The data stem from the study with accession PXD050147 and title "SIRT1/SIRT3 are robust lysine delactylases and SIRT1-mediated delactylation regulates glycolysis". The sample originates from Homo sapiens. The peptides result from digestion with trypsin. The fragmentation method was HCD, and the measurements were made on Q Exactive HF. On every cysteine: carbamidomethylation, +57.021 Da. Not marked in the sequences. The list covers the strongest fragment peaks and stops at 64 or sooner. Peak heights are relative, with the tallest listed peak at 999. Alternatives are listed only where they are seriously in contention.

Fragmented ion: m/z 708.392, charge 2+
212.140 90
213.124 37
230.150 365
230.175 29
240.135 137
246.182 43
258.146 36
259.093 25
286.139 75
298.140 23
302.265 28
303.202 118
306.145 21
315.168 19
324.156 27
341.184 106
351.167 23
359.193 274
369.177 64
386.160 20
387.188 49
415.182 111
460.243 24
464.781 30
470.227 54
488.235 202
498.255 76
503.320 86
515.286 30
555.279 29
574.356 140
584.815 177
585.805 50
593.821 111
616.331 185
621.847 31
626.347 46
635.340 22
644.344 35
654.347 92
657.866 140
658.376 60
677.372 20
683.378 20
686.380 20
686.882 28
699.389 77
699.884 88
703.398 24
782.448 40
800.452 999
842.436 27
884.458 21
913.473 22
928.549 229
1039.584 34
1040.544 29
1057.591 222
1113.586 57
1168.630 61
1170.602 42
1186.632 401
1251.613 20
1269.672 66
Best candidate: TKEEKPEAK(+72.02)GVK [likely]
Explained peaks: 246.182 = y2 | 303.202 = y3 | 503.320 = y4 | 574.356 = y5 | 703.398 = y6 | 800.452 = y7 | 928.549 = y8 | 464.781 = y8 2+ | 1057.591 = y9 | 1186.632 = y10 | 593.821 = y10 2+ | 657.866 = y11 2+ | 230.150 = b2 | 359.193 = b3 | 488.235 = b4 | 616.331 = b5 | 913.473 = b8 | 1113.586 = b9 | 1170.602 = b10 | 585.805 = b10 2+ | 1269.672 = b11 | 635.340 = b11 2+ | 782.448 = y7-H2O | 1039.584 = y9-H2O | 1168.630 = y10-H2O | 584.815 = y10-H2O 2+ | 212.140 = b2-H2O | 213.124 = b2-NH3 | 341.184 = b3-H2O | 470.227 = b4-H2O | 460.243 = a4 | 699.389 = p-H2O 2+ | 699.884 = p-NH3 2+ | 240.135 = int. KE-H2O | 258.146 = int. KE | 259.093 = int. EE | 298.140 = int. PEA | 369.177 = int. KEE-H2O | 387.188 = int. KEE | 498.255 = int. PEAK(+72.02) | 515.286 = int. KEEK | 555.279 = int. PEAK(+72.02)G | 654.347 = int. PEAK(+72.02)GV